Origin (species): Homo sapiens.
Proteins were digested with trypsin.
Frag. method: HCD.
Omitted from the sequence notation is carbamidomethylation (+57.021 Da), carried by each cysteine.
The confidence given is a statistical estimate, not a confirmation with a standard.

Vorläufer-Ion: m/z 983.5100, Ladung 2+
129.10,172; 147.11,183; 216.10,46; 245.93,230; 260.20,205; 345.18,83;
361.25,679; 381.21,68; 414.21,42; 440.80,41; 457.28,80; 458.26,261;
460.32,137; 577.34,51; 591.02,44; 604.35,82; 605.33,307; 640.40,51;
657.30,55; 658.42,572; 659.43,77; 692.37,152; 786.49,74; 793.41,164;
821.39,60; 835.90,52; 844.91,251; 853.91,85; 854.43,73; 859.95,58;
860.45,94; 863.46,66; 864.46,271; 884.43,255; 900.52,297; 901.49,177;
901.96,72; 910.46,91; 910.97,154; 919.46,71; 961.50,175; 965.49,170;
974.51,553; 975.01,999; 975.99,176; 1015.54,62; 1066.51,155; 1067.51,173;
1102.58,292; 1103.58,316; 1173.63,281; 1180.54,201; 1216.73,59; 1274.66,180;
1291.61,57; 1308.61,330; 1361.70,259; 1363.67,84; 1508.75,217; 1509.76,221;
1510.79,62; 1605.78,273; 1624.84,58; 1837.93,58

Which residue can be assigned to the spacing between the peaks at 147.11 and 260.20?
The observed gap, 113.09, agrees with the residue mass of leucine or isoleucine (L/I), 113.08.

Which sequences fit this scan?
1) KSQ(deam)IFSTASDNQPTVTIK | high, 99%

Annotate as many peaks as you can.
147.11: y1; 260.20: y2; 361.25: y3; 460.32: y4; 658.42: y6; 900.52: y8; 1015.54: y9; 1102.58: y10; 1173.63: y11; 1274.66: y12; 1361.70: y13; 1508.75: y14; 1837.93: y17; 919.46: y17^2; 345.18: b3; 458.26: b4; 605.33: b5; 692.37: b6; 793.41: b7; 864.46: b8; 1066.51: b10; 1180.54: b11; 1308.61: b12; 1605.78: b15; 853.91: b16^2; 910.46: b17^2; 129.10: y1-H2O; 640.40: y6-H2O; 844.91: b16-H2O^2; 577.34: a5; 974.51: parent-H2O^2; 975.01: parent-NH3^2; 1067.51: b10 13C; 1103.58: y10 13C; 1509.76: y14 13C

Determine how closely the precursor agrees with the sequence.
The calculated m/z equals 983.5100; accordingly, the error equals 0.0 ppm.